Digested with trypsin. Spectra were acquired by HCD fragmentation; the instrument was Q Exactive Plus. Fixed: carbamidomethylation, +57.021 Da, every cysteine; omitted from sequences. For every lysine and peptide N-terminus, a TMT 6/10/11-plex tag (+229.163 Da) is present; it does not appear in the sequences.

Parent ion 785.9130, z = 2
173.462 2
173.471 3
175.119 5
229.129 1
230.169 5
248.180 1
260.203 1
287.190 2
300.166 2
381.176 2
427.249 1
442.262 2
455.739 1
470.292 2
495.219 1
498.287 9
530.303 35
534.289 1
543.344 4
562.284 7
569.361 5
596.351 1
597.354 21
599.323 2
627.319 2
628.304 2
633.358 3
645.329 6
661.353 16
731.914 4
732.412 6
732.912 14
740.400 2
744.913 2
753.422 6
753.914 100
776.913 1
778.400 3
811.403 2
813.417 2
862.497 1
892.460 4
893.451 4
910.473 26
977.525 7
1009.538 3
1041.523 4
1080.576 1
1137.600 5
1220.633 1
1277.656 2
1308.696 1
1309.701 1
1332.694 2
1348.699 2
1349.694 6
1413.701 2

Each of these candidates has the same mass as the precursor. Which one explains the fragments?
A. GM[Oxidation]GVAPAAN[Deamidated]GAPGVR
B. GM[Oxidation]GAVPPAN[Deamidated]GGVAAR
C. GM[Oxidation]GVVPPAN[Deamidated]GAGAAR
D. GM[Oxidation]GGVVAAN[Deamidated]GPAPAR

GM[Oxidation]GAVPPAN[Deamidated]GGVAAR, choice B. The counts of b and y ions that match are 8 for A, 13 for B, 4 for C and 4 for D.

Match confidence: near certain
Ions assigned: y1+ = 175.119, y2-NH3+ = 229.129, cleaved tag = 230.169, b1+ = 287.190, y3-NH3+ = 300.166, internal PPAN[Deamidated] = 381.176, b3-CH4SO+ = 427.249, y10++ = 455.739, internal PPAN[Deamidated]GG = 495.219, b4-CH4SO+ = 498.287, y6+ = 530.303, a4+ = 534.289, b4+ = 562.284, b5-CH4SO+ = 597.354, y7-NH3+ = 628.304, a5+ = 633.358, y7+ = 645.329, b5+ = 661.353, b6-H2O+ = 740.400, parent-CH4SO++ = 753.914, parent-H2O++ = 776.913, y9+ = 813.417, b8-CH4SO+ = 862.497, y10-NH3+ = 893.451, y10+ = 910.473, b9-CH4SO+ = 977.525, y11+ = 1009.538, b9+ = 1041.523, y12+ = 1080.576, y13+ = 1137.600, y14-CH4SO+ = 1220.633